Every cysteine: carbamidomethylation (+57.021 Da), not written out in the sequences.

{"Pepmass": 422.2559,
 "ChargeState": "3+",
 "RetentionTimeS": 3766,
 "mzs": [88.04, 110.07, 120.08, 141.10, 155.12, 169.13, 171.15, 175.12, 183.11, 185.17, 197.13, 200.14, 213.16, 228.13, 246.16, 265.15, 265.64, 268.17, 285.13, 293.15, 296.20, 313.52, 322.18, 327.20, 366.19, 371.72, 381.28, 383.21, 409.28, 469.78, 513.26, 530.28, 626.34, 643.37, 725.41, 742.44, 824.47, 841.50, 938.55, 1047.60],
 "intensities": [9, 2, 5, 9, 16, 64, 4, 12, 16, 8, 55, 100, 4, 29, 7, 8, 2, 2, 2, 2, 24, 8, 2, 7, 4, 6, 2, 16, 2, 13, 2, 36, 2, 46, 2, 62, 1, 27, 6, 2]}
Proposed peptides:
1) NIVPVVLFHAR | firm
Modifications: none; Calculated mass: 1263.7452 Da; Error: +0.5 ppm; Share of listed intensity explained: 89%; Source protein: C1q domain-containing protein (DPMN_192722, A0A9D4BH43); Protein positions: 108-118; Organism: Dreissena polymorpha; Measured neutral mass: 1263.746 Da; Order not shown by the fragments: N1-I2
What each peak is: y1 175.12 | y2 246.16 | y3 383.21 | y4 530.28 | y4^2 265.64 | y5 643.37 | y5^2 322.18 | y6 742.44 | y6^2 371.72 | y7 841.50 | y8 938.55 | y8^2 469.78 | y8^3 313.52 | b2 228.13 | b3 327.20 | y3-17 366.19 | y4-17 513.26 | y5-17 626.34 | y6-17 725.41 | y7-17 824.47 | a2 200.14 | VP-28 internal 169.13 | IV-28 internal 185.17 | VP internal 197.13 | IV internal 213.16 | FH internal 285.13 | VPV internal 296.20 | IVPV internal 409.28 | imm H 110.07 | imm F 120.08

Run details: Species of origin: Dreissena polymorpha. Protease: trypsin. Instrument of acquisition: Q Exactive HF.